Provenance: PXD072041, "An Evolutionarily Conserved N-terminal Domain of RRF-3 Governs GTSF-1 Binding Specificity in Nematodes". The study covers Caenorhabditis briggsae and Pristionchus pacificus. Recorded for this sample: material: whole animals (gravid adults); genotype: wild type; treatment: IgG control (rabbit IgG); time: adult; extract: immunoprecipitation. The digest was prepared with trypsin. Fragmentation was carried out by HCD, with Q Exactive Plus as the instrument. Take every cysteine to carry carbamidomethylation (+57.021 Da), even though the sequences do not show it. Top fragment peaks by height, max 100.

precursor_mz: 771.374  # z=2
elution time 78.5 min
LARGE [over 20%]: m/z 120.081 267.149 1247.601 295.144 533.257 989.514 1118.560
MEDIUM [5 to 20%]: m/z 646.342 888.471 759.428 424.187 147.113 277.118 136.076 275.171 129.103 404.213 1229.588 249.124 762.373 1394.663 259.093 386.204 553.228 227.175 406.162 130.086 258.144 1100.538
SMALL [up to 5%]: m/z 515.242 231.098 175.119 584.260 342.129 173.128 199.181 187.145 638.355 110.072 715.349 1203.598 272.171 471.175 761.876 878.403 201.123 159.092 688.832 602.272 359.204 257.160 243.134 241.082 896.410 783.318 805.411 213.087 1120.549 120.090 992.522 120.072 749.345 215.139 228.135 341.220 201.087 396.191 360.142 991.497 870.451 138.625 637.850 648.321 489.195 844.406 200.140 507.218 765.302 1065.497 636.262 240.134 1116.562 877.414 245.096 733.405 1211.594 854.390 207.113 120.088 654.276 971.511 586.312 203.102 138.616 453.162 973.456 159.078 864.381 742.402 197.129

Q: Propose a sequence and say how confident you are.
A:
1. FFEETELIEEQK | high

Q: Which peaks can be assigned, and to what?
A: 120.081 [Imm-F], 129.103 [y1-18], 130.086 [y1-17], 147.113 [y1], 199.181 [LI-28 internal], 203.102 [ET-28 internal], 213.087 [ET-18 internal], 215.139 [EL-28 internal], 227.175 [LI internal], 231.098 [ET internal], 241.082 [EE-18 internal], 243.134 [EL internal], 249.124 [FE-28 internal], 257.160 [y2-18], 258.144 [y2-17], 259.093 [EE internal], 267.149 [a2], 275.171 [y2], 277.118 [FE internal], 295.144 [b2], 342.129 [EET-18 internal], 360.142 [EET internal], 386.204 [y3-18], 396.191 [a3], 404.213 [y3], 406.162 [FEE internal], 424.187 [b3], 515.242 [y4-18], 533.257 [y4], 553.228 [b4], 636.262 [b5-18], 646.342 [y5], 654.276 [b5], 688.832 [y11-18(2+)], 742.402 [y6-17], 759.428 [y6], 762.373 [p-18(2+)], 765.302 [b6-18], 783.318 [b6], 870.451 [y7-18], 878.403 [b7-18], 888.471 [y7], 896.410 [b7], 971.511 [y8-18], 989.514 [y8], 1100.538 [y9-18], 1118.560 [y9], 1229.588 [y10-18], 1247.601 [y10], 1394.663 [y11]